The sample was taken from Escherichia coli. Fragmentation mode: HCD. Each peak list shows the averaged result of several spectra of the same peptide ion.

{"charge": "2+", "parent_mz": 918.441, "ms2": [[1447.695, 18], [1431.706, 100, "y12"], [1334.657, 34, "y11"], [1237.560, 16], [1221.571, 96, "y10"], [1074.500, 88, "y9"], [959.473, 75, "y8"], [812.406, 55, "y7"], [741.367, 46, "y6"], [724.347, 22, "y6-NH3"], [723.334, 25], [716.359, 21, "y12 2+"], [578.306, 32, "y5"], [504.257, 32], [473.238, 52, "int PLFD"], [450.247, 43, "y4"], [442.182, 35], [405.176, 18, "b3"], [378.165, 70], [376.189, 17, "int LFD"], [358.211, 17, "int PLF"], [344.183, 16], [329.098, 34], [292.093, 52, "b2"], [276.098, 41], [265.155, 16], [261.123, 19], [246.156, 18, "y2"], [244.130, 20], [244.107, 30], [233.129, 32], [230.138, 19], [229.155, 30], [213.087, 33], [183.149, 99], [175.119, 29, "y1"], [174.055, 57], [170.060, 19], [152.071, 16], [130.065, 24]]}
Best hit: GW[Trioxidation]LPLFDFAYQGFAR 0.99
Mods: trioxidation on W2 | Elemental formula: C89H118N20O23 | Calculated mass: 1834.8679 Da | Intensity explained: 54% | Backbone bonds with an ion: 12 of 14 | Species: Escherichia coli